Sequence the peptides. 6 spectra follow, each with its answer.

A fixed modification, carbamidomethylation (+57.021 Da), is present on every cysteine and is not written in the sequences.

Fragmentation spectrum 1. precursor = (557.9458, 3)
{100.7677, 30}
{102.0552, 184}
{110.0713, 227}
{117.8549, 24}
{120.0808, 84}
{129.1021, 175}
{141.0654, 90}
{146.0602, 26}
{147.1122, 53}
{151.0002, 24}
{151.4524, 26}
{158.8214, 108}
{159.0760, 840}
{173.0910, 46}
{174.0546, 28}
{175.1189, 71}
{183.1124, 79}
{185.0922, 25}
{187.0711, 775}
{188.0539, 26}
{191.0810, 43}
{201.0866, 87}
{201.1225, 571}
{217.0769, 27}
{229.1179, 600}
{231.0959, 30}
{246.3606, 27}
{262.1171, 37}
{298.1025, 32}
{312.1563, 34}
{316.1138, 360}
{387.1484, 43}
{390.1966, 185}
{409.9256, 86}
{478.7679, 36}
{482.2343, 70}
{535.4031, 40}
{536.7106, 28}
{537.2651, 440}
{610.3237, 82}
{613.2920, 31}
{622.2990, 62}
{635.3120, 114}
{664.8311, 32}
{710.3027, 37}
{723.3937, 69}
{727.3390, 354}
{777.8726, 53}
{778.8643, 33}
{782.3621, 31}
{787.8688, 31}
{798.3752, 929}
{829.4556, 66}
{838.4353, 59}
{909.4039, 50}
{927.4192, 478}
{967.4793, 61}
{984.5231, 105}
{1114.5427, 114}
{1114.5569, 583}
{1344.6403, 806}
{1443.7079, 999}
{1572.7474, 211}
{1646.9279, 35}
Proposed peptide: VEVTEFEDIKSGYR, probability 99%
Fragment ions:
y12 1443.7079
y11 1344.6403
b2 229.1179
y9 1114.5569
a2 201.1225
y13 1572.7474
imm E 102.0552
imm F 120.0808
y5 610.3237
y1 175.1189
y4 482.2343
y10^2 622.2990
y8 967.4793
y7 838.4353
y13-H2O^2 777.8726
y10-H2O^2 613.2920

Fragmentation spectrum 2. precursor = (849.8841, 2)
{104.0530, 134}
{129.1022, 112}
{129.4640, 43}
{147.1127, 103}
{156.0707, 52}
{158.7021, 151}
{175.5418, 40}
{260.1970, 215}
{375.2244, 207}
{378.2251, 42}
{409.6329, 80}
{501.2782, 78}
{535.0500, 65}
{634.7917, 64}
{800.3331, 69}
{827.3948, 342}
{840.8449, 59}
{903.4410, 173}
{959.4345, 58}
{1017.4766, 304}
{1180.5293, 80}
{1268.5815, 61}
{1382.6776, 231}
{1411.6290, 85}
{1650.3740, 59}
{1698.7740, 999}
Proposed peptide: VGMGSSYNGQDEVDIK, probability 90%
Fragment ions:
y9 1017.4766
y2 260.1970
y3 375.2244
y8 903.4410
imm M 104.0530
a2 129.1022
y1 147.1127
y13 1411.6290
y10 1180.5293

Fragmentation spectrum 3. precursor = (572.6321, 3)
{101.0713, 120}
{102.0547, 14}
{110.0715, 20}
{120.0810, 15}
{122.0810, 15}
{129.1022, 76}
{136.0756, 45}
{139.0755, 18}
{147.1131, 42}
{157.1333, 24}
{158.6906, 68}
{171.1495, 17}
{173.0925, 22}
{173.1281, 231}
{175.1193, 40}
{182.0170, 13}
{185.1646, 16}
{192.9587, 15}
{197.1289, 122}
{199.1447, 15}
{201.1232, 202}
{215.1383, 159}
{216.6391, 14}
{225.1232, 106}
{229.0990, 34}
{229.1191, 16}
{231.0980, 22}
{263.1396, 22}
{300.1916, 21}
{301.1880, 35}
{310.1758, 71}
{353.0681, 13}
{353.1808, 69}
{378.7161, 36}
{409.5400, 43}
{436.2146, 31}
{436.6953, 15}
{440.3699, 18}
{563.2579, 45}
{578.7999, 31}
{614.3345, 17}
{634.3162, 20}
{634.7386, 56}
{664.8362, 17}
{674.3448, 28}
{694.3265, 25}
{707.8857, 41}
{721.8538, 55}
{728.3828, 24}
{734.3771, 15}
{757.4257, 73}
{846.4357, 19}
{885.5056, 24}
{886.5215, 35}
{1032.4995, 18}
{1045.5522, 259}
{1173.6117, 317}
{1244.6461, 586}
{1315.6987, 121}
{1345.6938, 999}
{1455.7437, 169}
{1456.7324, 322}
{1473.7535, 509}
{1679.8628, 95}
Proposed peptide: ELQTAQAQLSEWRR, probability 90%
Fragment ions:
y11 1345.6938
y10 1244.6461
y12 1473.7535
y12-NH3 1456.7324
y9 1173.6117
y8 1045.5522
internal LS-CO 173.1281
internal LS 201.1232
y12-H2O 1455.7437
a2 215.1383
imm Q 101.0713
b2-H2O 225.1232
b3-H2O 353.1808
y1 175.1193
y9-NH3^2 578.7999
internal TA 173.0925
y11-NH3^2 664.8362
a1 102.0547

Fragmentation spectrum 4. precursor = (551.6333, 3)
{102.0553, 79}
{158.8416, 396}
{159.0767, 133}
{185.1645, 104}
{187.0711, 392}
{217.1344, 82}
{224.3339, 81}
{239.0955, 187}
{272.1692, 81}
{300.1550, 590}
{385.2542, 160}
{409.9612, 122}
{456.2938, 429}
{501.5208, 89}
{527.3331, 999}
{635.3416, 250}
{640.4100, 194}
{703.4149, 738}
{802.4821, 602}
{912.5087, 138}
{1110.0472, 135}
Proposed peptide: ILQDVADEEIAALPR, probability 90%
Fragment ions:
y5 527.3331
y4 456.2938
y6 640.4100
y3 385.2542
y2 272.1692
imm E 102.0553

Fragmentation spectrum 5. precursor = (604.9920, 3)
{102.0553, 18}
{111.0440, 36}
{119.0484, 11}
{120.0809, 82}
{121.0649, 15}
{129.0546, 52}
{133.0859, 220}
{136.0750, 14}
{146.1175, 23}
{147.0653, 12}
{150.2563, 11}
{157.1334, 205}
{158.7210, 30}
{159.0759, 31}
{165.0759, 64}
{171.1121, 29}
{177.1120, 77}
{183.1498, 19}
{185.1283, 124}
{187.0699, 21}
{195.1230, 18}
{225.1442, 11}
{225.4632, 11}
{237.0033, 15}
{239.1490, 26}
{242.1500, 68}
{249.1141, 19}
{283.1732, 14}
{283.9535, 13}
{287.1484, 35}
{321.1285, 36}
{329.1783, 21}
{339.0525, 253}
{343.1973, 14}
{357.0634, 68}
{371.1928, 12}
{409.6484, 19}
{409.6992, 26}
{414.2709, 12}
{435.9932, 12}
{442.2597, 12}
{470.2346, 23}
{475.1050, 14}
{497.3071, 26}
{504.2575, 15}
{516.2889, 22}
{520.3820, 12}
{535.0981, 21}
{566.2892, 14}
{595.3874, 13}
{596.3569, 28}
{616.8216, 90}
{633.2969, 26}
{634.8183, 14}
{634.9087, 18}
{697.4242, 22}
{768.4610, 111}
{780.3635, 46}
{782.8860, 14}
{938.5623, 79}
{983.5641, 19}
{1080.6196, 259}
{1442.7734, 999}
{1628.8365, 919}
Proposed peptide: ALGEPITLFGEGPAERR, probability 90%
Fragment ions:
y13 1442.7734
y15 1628.8365
a2 157.1334
b2 185.1283
y11^2 616.8216
imm F 120.0809
b3 242.1500
internal GE-CO 159.0759
internal LG 171.1121
internal GE 187.0699
imm E 102.0553
a4 343.1973
b4 371.1928

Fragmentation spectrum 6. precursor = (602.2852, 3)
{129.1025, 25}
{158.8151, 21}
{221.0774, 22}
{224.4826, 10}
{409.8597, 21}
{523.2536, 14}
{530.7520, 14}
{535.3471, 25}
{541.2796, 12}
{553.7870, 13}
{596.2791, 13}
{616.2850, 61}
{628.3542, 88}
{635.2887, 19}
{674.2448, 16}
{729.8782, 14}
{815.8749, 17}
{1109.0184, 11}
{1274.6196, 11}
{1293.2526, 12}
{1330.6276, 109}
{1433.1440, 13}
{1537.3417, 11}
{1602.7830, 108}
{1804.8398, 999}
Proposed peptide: SDSGKVSTENGDAPRER, probability 90%
Fragment ions:
precursor 1804.8398
y12 1330.6276
y15 1602.7830
y5 628.3542
y11^2 616.2850
b16^2 815.8749
y13^2 729.8782
precursor-H2O^3 596.2791

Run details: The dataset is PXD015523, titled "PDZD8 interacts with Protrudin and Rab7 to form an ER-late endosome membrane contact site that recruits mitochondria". Source species: Homo sapiens. The enzyme used for digestion was trypsin. The mass spectrometer was Q Exactive Plus. The software merged each recognised isotope cluster into one peak at charge 1.